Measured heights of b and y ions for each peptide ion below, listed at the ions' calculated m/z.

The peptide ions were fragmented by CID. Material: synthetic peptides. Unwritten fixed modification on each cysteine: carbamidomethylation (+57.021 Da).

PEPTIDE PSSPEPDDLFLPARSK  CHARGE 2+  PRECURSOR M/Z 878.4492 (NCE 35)
pic 1658.8384 intensité 13 (y15)
pic 1609.7856 intensité 7 (b15)
pic 1571.8064 intensité 31 (y14)
pic 1522.7537 intensité 11 (b14)
pic 1484.7744 intensité 205 (y13)
pic 1387.7216 intensité 44 (y12)
pic 1366.6525 intensité 16 (b13)
pic 1295.6154 intensité 6 (b12)
pic 1258.6790 intensité 830 (y11)
pic 1198.5626 intensité 313 (b11)
pic 1161.6262 intensité 47 (y10)
pic 1085.4786 intensité 78 (b10)
pic 1046.5994 intensité 453 (y9)
pic 938.4102 intensité 40 (b9)
pic 931.5724 intensité 622 (y8)
pic 829.9229 intensité 182 (y15++)
pic 825.3261 intensité 389 (b8)
pic 818.4883 intensité 238 (y7)
pic 805.3965 intensité 142 (b15++)
pic 786.4069 intensité 713 (y14++)
pic 761.8804 intensité 30 (b14++)
pic 742.8908 intensité 770 (y13++)
pic 710.2991 intensité 237 (b7)
pic 694.3644 intensité 27 (y12++)
pic 671.4199 intensité 326 (y6)
pic 629.8431 intensité 440 (y11++)
pic 595.2722 intensité 16 (b6)
pic 581.3168 intensité 15 (y10++)
pic 558.3358 intensité 1000 (y5)
pic 523.8033 intensité 22 (y9++)
pic 498.2195 intensité 188 (b5)
pic 466.2898 intensité 8 (y8++)
pic 461.2831 intensité 20 (y4)
pic 390.2459 intensité 23 (y3)
pic 369.1768 intensité 10 (b4)
pic 272.1241 intensité 22 (b3)

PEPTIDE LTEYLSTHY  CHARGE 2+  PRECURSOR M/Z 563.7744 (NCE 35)
pic 1013.4575 intensité 106 (y8)
pic 945.4677 intensité 214 (b8)
pic 912.4098 intensité 854 (y7)
pic 808.4087 intensité 10 (b7)
pic 783.3672 intensité 483 (y6)
pic 707.3610 intensité 43 (b6)
pic 620.3290 intensité 642 (b5)
pic 620.3038 intensité 642 (y5)
pic 507.2449 intensité 1000 (b4)
pic 507.2324 intensité 1000 (y8++)
pic 507.2198 intensité 1000 (y4)
pic 473.2375 intensité 239 (b8++)
pic 456.7085 intensité 42 (y7++)
pic 420.1878 intensité 136 (y3)
pic 392.1872 intensité 2 (y6++)
pic 344.1816 intensité 63 (b3)
pic 319.1401 intensité 69 (y2)
pic 254.1135 intensité 13 (y4++)
pic 215.1390 intensité 234 (b2)
pic 182.0812 intensité 66 (y1)

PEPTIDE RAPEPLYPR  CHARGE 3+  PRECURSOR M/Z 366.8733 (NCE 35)
pic 924.4938 intensité 1 (b8)
pic 827.4410 intensité 2 (b7)
pic 774.4145 intensité 1 (y6)
pic 664.3777 intensité 83 (b6)
pic 645.3719 intensité 123 (y5)
pic 551.2936 intensité 197 (b5)
pic 548.3191 intensité 116 (y4)
pic 471.7558 intensité 7 (y8++)
pic 462.7505 intensité 4 (b8++)
pic 454.2408 intensité 686 (b4)
pic 436.2372 intensité 296 (y7++)
pic 435.2350 intensité 1000 (y3)
pic 414.2242 intensité 147 (b7++)
pic 325.1983 intensité 20 (b3)
pic 276.1505 intensité 11 (b5++)
pic 274.6632 intensité 4 (y4++)
pic 228.1455 intensité 76 (b2)
pic 227.6241 intensité 76 (b4++)
pic 163.1028 intensité 1 (b3++)
pic 136.5895 intensité 74 (y2++)
pic 114.5764 intensité 1 (b2++)

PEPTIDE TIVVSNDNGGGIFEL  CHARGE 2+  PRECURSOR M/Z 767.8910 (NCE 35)
pic 1403.6802 intensité 73 (b14)
pic 1320.6431 intensité 36 (y13)
pic 1274.6376 intensité 699 (b13)
pic 1221.5746 intensité 568 (y12)
pic 1127.5691 intensité 1000 (b12)
pic 1122.5062 intensité 922 (y11)
pic 1035.4741 intensité 195 (y10)
pic 1014.4850 intensité 115 (b11)
pic 957.4636 intensité 94 (b10)
pic 921.4312 intensité 222 (y9)
pic 900.4421 intensité 110 (b9)
pic 843.4207 intensité 182 (b8)
pic 806.4043 intensité 161 (y8)
pic 729.3777 intensité 227 (b7)
pic 692.3614 intensité 399 (y7)
pic 635.3399 intensité 526 (y6)
pic 614.3508 intensité 128 (b6)
pic 578.3184 intensité 194 (y5)
pic 521.2970 intensité 63 (y4)
pic 500.3079 intensité 137 (b5)
pic 413.2758 intensité 513 (b4)
pic 408.2129 intensité 441 (y3)
pic 314.2074 intensité 393 (b3)
pic 261.1445 intensité 98 (y2)
pic 215.1390 intensité 3 (b2)

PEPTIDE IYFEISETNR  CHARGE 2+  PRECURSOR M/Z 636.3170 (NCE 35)
pic 1158.5426 intensité 31 (y9)
pic 1097.5150 intensité 22 (b9)
pic 995.4792 intensité 991 (y8)
pic 983.4720 intensité 56 (b8)
pic 882.4244 intensité 73 (b7)
pic 848.4108 intensité 273 (y7)
pic 753.3818 intensité 102 (b6)
pic 719.3682 intensité 422 (y6)
pic 666.3497 intensité 383 (b5)
pic 606.2842 intensité 1000 (y5)
pic 579.7749 intensité 38 (y9++)
pic 553.2657 intensité 418 (b4)
pic 519.2521 intensité 268 (y4)
pic 498.2433 intensité 183 (y8++)
pic 424.2231 intensité 118 (b3)
pic 390.2096 intensité 247 (y3)
pic 360.1878 intensité 8 (y6++)
pic 289.1619 intensité 66 (y2)
pic 277.1547 intensité 302 (b2)

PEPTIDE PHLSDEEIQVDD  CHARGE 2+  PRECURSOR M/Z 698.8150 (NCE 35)
pic 1162.5110 intensité 6 (y10)
pic 1148.5582 intensité 425 (b10)
pic 1049.4899 intensité 918 (b9)
pic 1049.4269 intensité 918 (y9)
pic 962.3949 intensité 28 (y8)
pic 921.4312 intensité 1000 (b8)
pic 847.3680 intensité 38 (y7)
pic 808.3472 intensité 302 (b7)
pic 718.3254 intensité 46 (y6)
pic 679.3046 intensité 190 (b6)
pic 650.2886 intensité 37 (y11++)
pic 632.2962 intensité 893 (b11++)
pic 589.2828 intensité 134 (y5)
pic 574.7828 intensité 552 (b10++)
pic 550.2620 intensité 125 (b5)
pic 525.2485 intensité 658 (b9++)
pic 476.1987 intensité 300 (y4)
pic 461.2193 intensité 104 (b8++)
pic 435.2350 intensité 38 (b4)
pic 348.2030 intensité 182 (b3)
pic 348.1401 intensité 182 (y3)
pic 340.1559 intensité 5 (b6++)
pic 249.0717 intensité 155 (y2)
pic 235.1190 intensité 29 (b2)

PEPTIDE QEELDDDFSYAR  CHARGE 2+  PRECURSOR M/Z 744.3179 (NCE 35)
pic 1359.5699 intensité 15 (y11)
pic 1313.5168 intensité 32 (b11)
pic 1242.4797 intensité 36 (b10)
pic 1230.5273 intensité 221 (y10)
pic 1101.4847 intensité 277 (y9)
pic 1079.4164 intensité 29 (b9)
pic 992.3843 intensité 42 (b8)
pic 988.4007 intensité 1000 (y8)
pic 873.3737 intensité 568 (y7)
pic 845.3159 intensité 62 (b7)
pic 758.3468 intensité 336 (y6)
pic 730.2890 intensité 102 (b6)
pic 680.2886 intensité 225 (y11++)
pic 643.3198 intensité 388 (y5)
pic 615.7673 intensité 129 (y10++)
pic 615.2620 intensité 129 (b5)
pic 551.2460 intensité 106 (y9++)
pic 500.2351 intensité 70 (b4)
pic 496.2514 intensité 542 (y4)
pic 494.7040 intensité 28 (y8++)
pic 437.1905 intensité 56 (y7++)
pic 409.2194 intensité 260 (y3)
pic 387.1510 intensité 79 (b3)
pic 258.1085 intensité 53 (b2)
pic 246.1561 intensité 114 (y2)

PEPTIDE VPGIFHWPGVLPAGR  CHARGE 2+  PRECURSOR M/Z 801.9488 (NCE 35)
pic 1428.7787 intensité 18 (b14)
pic 1406.7692 intensité 26 (y13)
pic 1371.7572 intensité 7 (b13)
pic 1349.7477 intensité 9 (y12)
pic 1300.7201 intensité 5 (b12)
pic 1236.6637 intensité 119 (y11)
pic 1203.6674 intensité 222 (b11)
pic 1090.5833 intensité 164 (b10)
pic 1089.5952 intensité 222 (y10)
pic 991.5148 intensité 16 (b9)
pic 952.5363 intensité 372 (y9)
pic 934.4934 intensité 20 (b8)
pic 837.4406 intensité 392 (b7)
pic 766.4570 intensité 1000 (y8)
pic 752.4146 intensité 323 (y14++)
pic 714.8929 intensité 68 (b14++)
pic 703.8882 intensité 232 (y13++)
pic 686.3823 intensité 40 (b13++)
pic 675.3775 intensité 39 (y12++)
pic 669.4042 intensité 49 (y7)
pic 651.3613 intensité 163 (b6)
pic 650.8637 intensité 19 (b12++)
pic 618.8354 intensité 40 (y11++)
pic 612.3828 intensité 20 (y6)
pic 602.3373 intensité 13 (b11++)
pic 545.7953 intensité 33 (b10++)
pic 545.3013 intensité 33 (y10++)
pic 514.3024 intensité 53 (b5)
pic 513.3143 intensité 81 (y5)
pic 496.2610 intensité 35 (b9++)
pic 476.7718 intensité 15 (y9++)
pic 419.2239 intensité 10 (b7++)
pic 400.2303 intensité 246 (y4)
pic 367.2340 intensité 19 (b4)
pic 335.2057 intensité 1 (y7++)
pic 303.1775 intensité 6 (y3)
pic 254.1499 intensité 8 (b3)
pic 232.1404 intensité 2 (y2)

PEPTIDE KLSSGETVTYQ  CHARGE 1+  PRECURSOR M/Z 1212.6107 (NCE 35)
pic 1084.5157 intensité 79 (y10)
pic 1066.5415 intensité 626 (b10)
pic 971.4316 intensité 51 (y9)
pic 903.4782 intensité 486 (b9)
pic 884.3996 intensité 60 (y8)
pic 802.4305 intensité 1000 (b8)
pic 797.3676 intensité 23 (y7)
pic 740.3461 intensité 110 (y6)
pic 703.3621 intensité 300 (b7)
pic 611.3035 intensité 34 (y5)
pic 602.3144 intensité 350 (b6)
pic 510.2558 intensité 23 (y4)
pic 473.2718 intensité 18 (b5)
pic 416.2504 intensité 13 (b4)
pic 411.1874 intensité 68 (y3)

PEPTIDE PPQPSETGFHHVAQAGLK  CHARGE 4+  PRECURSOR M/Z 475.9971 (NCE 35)
pic 1078.4952 intensité 2 (b10)
pic 941.4363 intensité 7 (b9)
pic 877.9341 intensité 4 (b17++)
pic 823.4785 intensité 71 (y8)
pic 821.3920 intensité 60 (b16++)
pic 794.3679 intensité 57 (b8)
pic 789.9048 intensité 66 (y15++)
pic 757.3628 intensité 41 (b14++)
pic 741.3784 intensité 41 (y14++)
pic 737.3464 intensité 42 (b7)
pic 697.8624 intensité 403 (y13++)
pic 693.3335 intensité 91 (b13++)
pic 686.4196 intensité 43 (y7)
pic 657.8149 intensité 144 (b12++)
pic 636.2988 intensité 566 (b6)
pic 633.3411 intensité 1000 (y12++)
pic 608.2807 intensité 186 (b11++)
pic 601.9761 intensité 179 (y17+++)
pic 587.3511 intensité 249 (y6)
pic 585.6251 intensité 72 (b17+++)
pic 582.8173 intensité 921 (y11++)
pic 554.3065 intensité 214 (y10++)
pic 547.9305 intensité 96 (b16+++)
pic 539.7513 intensité 92 (b10++)
pic 526.9390 intensité 71 (y15+++)
pic 516.3140 intensité 233 (y5)
pic 507.2562 intensité 151 (b5)
pic 505.2443 intensité 134 (b14+++)
pic 494.5880 intensité 11 (y14+++)
pic 480.7723 intensité 56 (y9++)
pic 465.5774 intensité 56 (y13+++)
pic 462.5581 intensité 384 (b13+++)
pic 438.8790 intensité 151 (b12+++)
pic 422.5632 intensité 436 (y12+++)
pic 420.2242 intensité 188 (b4)
pic 412.2429 intensité 171 (y8++)
pic 405.8562 intensité 53 (b11+++)
pic 388.8806 intensité 140 (y11+++)
pic 388.2554 intensité 240 (y4)
pic 369.8734 intensité 76 (y10+++)
pic 343.7134 intensité 66 (y7++)
pic 323.1714 intensité 173 (b3)
pic 320.8506 intensité 61 (y9+++)
pic 317.2183 intensité 66 (y3)
pic 294.1792 intensité 39 (y6++)
pic 275.1643 intensité 32 (y8+++)
pic 260.1969 intensité 34 (y2)
pic 258.6606 intensité 29 (y5++)
pic 195.1128 intensité 61 (b2)
pic 159.1128 intensité 42 (y3++)
pic 147.1128 intensité 39 (y1)